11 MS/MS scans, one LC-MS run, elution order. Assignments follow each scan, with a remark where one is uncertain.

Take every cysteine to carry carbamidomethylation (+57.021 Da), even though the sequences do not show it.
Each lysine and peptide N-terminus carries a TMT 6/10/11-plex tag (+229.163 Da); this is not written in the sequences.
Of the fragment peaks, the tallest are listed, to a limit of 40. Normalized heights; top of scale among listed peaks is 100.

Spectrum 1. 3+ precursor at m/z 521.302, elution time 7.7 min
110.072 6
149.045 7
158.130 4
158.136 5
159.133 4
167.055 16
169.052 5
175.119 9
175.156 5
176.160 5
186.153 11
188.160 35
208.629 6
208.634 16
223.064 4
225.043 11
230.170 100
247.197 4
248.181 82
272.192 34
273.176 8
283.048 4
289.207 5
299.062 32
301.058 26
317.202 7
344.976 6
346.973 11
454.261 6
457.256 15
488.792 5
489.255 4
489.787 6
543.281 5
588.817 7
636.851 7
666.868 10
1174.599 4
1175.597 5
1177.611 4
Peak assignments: no ion series assigned
Proposed peptide: no peptide assigned

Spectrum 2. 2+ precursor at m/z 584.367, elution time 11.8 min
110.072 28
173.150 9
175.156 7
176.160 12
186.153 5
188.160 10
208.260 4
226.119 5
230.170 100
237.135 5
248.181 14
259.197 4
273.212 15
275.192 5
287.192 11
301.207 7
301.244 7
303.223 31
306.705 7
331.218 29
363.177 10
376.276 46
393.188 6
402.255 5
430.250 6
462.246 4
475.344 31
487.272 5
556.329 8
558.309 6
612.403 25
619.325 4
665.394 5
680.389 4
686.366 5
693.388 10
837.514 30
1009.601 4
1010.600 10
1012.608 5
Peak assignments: no ion series assigned
Proposed peptide: not identified

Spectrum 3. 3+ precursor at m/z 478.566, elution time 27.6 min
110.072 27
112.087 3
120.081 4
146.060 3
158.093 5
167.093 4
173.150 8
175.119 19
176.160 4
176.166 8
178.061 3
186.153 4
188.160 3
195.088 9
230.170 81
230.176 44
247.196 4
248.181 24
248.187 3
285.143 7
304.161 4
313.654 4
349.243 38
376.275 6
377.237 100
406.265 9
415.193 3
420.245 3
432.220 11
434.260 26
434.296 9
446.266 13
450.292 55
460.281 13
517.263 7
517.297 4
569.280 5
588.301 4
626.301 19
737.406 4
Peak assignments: no ion series assigned
Proposed peptide: no peptide assigned

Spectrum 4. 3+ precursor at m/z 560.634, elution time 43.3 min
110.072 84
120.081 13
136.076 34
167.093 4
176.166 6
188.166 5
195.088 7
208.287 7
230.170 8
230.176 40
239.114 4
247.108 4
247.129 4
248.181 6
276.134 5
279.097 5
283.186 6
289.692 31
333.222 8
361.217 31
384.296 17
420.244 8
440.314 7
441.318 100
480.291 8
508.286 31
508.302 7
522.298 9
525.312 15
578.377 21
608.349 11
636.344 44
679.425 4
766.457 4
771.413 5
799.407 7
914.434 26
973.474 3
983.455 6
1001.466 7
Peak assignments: no ion series assigned
Proposed peptide: unidentified

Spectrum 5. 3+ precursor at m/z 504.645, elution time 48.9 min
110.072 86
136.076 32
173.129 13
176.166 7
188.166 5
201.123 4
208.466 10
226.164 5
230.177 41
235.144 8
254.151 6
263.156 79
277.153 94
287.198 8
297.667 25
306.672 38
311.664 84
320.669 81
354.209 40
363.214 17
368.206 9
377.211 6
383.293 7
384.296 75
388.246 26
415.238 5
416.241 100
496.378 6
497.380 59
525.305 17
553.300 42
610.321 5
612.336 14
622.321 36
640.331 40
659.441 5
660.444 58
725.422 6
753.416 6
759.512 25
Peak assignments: no ion series assigned
Proposed peptide: unknown

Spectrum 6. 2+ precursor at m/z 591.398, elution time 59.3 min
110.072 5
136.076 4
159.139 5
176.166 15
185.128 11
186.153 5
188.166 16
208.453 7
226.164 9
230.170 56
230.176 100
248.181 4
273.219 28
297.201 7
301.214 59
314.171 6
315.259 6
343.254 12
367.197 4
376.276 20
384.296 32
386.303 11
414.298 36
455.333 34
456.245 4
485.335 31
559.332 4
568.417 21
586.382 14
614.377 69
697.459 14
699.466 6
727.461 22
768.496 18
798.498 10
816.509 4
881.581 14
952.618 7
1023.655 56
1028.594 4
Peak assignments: no ion series assigned
Proposed peptide: no reliable match

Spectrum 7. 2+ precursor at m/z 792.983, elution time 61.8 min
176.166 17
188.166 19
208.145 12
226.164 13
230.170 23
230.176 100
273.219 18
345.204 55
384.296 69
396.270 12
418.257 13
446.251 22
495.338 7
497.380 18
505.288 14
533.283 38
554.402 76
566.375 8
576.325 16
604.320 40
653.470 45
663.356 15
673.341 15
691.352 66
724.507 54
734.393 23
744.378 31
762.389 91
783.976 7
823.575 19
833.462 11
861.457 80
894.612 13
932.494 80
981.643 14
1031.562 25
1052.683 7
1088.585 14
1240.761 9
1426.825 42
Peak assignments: no ion series assigned
Proposed peptide: no confident match

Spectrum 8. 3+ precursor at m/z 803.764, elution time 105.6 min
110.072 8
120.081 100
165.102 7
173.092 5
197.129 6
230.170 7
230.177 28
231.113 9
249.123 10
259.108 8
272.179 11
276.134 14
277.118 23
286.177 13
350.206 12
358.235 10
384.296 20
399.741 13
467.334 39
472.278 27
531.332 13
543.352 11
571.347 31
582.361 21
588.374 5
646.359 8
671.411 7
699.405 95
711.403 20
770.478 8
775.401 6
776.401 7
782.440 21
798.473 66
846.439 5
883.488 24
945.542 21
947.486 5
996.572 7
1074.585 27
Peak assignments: no ion series assigned
Proposed peptide: unassigned

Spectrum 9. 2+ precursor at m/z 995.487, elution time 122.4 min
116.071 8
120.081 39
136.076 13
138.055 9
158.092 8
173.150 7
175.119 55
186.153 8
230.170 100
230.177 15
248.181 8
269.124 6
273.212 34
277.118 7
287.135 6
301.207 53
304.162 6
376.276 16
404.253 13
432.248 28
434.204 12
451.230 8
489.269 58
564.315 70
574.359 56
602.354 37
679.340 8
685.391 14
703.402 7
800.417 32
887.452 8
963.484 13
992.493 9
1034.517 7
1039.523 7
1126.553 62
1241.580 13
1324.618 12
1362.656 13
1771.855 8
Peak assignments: no ion series assigned
Proposed peptide: none found

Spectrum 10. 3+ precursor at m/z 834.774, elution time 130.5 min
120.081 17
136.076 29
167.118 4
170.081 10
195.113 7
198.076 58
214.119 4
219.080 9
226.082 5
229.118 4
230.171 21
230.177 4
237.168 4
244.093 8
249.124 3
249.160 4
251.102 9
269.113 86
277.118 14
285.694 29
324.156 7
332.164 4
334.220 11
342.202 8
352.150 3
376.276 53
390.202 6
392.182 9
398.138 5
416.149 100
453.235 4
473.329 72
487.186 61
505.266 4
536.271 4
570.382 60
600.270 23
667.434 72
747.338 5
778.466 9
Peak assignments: no ion series assigned
Proposed peptide: no confident match

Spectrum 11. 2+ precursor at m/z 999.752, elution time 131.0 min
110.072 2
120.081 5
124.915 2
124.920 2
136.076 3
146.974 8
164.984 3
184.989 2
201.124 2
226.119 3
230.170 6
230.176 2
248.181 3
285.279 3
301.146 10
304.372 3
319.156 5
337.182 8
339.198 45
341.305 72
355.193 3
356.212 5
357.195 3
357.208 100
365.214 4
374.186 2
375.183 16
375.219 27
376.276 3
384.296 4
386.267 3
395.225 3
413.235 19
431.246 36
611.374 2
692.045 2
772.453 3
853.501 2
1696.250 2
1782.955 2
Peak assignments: no ion series assigned
Proposed peptide: unidentified

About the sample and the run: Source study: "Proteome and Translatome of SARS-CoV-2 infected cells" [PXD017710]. This sample is of Homo sapiens origin. Recorded for this sample: run type: fraction series; material: cells; fraction: 5. The peptides come from proteins digested with trypsin. Mass spectrometer Q Exactive HF, fragmentation HCD.